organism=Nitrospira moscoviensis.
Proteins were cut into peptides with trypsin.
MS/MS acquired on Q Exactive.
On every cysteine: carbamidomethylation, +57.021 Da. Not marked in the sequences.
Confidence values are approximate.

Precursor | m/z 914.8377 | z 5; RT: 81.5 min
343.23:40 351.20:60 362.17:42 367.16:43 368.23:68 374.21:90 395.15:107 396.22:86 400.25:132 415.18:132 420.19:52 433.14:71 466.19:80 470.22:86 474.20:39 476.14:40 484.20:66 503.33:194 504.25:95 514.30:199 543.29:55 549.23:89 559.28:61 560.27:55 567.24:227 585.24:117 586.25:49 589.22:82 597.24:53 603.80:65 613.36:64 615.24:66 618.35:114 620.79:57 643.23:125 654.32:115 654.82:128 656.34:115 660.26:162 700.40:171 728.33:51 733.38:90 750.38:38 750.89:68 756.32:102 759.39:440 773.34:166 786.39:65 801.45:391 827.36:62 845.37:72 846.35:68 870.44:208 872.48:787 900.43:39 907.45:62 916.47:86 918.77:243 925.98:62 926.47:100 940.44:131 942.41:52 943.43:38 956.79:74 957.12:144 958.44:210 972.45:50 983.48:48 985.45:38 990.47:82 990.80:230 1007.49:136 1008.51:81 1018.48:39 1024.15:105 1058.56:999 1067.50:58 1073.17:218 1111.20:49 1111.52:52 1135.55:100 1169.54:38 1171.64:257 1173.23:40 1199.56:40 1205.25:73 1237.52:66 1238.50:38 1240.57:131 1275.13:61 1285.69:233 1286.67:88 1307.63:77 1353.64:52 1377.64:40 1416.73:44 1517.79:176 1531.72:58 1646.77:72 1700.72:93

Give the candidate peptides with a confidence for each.
EGPEATPYLPNAIFTTNPYCRPDDYGIPITAQHHDDKTVR (prob. 99%)

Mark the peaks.
503.33 y4, 618.35 y5, 733.38 y6, 870.44 y7, 1007.49 y8, 504.25 y8²⁺, 1135.55 y9, 603.80 y10²⁺, 1307.63 y11, 654.32 y11²⁺, 1517.79 y13, 759.39 y13²⁺, 925.98 y16²⁺, 983.48 y17²⁺, 1377.64 y23²⁺, 918.77 y23³⁺, 956.79 y24³⁺, 990.47 y25³⁺, 1024.15 y26³⁺, 1073.17 y27³⁺, 484.20 b5, 845.37 b8, 958.44 b9, 1169.54 b11, 1240.57 b12, 559.28 y9-H2O²⁺, 750.38 y13-H2O²⁺, 750.89 y13-NH3²⁺, 395.15 b4-H2O, 466.19 b5-H2O, 567.24 b6-H2O, 827.36 b8-H2O, 940.44 b9-H2O, 362.17 internal TPY, 374.21 internal PYL, 396.22 internal LPNA, 543.29 internal PNAIF, 656.34 internal PYLPNA, 654.82 y11²⁺ 13C, 926.47 y16²⁺ 13C, 957.12 y24³⁺ 13C, 990.80 y25³⁺ 13C

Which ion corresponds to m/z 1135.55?
That peak, m/z 1135.55, is y9: the last 9 residues (QHHDDKTVR), charge 1+.

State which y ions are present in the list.
y4, y5, y6, y7, y8, y9, y10, y11, y13, y16, y17, y23, y24, y25, y26 and y27.